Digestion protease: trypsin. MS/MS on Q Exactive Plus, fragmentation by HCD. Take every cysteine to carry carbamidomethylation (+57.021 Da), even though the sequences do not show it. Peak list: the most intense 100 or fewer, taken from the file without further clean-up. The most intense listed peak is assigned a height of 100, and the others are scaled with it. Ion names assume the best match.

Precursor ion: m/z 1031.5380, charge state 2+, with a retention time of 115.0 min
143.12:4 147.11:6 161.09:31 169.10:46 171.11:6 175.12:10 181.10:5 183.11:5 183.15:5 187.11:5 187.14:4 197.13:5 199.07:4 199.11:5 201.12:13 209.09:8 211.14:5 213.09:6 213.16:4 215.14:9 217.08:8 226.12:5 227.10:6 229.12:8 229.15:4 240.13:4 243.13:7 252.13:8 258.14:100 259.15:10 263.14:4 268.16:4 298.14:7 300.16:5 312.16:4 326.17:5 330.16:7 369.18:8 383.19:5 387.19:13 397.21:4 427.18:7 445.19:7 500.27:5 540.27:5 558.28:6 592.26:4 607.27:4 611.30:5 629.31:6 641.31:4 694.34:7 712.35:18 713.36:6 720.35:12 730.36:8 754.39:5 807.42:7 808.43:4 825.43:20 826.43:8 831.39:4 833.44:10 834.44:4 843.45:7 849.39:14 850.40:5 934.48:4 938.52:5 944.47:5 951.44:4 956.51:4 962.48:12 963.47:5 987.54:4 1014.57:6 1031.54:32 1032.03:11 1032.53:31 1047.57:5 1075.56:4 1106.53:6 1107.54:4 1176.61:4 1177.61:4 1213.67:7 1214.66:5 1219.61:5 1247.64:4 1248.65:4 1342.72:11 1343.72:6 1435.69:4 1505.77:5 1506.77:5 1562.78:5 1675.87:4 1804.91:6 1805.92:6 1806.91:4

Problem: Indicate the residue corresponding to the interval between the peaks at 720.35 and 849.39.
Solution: Spacing 129.04 -> glutamate (E), residue mass 129.04.

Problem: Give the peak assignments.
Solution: 161.09 = y2, 258.14 = y3, 387.19 = y4, 500.27 = y5, 720.35 = y7, 849.39 = y8, 1106.53 = y10, 1219.61 = y11, 229.12 = b2, 445.19 = b4, 558.28 = b5, 629.31 = b6, 730.36 = b7, 843.45 = b8, 956.51 = b9, 1213.67 = b11, 1342.72 = b12, 1505.77 = b13, 1562.78 = b14, 1675.87 = b15, 1804.91 = b16, 240.13 = y3-H2O, 369.18 = y4-H2O, 831.39 = y8-H2O, 298.14 = b3-H2O, 427.18 = b4-H2O, 540.27 = b5-H2O, 611.30 = b6-H2O, 712.35 = b7-H2O, 825.43 = b8-H2O, 938.52 = b9-H2O, 201.12 = a2, 143.12 = internal-GI-CO, 169.10 = internal-PA, 171.11 = internal-GI, 187.11 = internal-VS, 187.14 = internal-TI-CO, 197.13 = internal-TI-H2O, 199.07 = internal-SE-H2O, 199.11 = internal-EP-CO, 209.09 = internal-EP-H2O, 215.14 = internal-TI, 217.08 = internal-SE, 227.10 = internal-EP, 243.13 = internal-EL, 300.16 = internal-GIE, 312.16 = internal-SEL-H2O, 330.16 = internal-SEL, 397.21 = internal-GIEP, 259.15 = y3+i, 826.43 = b8-H2O+i, 850.40 = y8+i, 1107.54 = y10+i, 1343.72 = b12+i, 1506.77 = b13+i, 1805.92 = b16+i, 1806.91 = b16+2i

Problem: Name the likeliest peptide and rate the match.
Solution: EVSELATILKEEYGIEPAA
How sure: 99%
Also possible: none close

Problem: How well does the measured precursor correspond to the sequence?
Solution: Using the theoretical m/z of 1031.5332, one obtains an error of +4.7 ppm.

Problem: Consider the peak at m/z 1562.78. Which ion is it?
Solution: The identity of the m/z 1562.78 peak is b14: the first 14 residues (EVSELATILKEEYG), charge 1+.

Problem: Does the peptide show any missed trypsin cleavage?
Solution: Yes, 1; the enzyme did not cut after K10.

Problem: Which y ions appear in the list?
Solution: y2, y3, y4, y5, y7, y8, y10 and y11.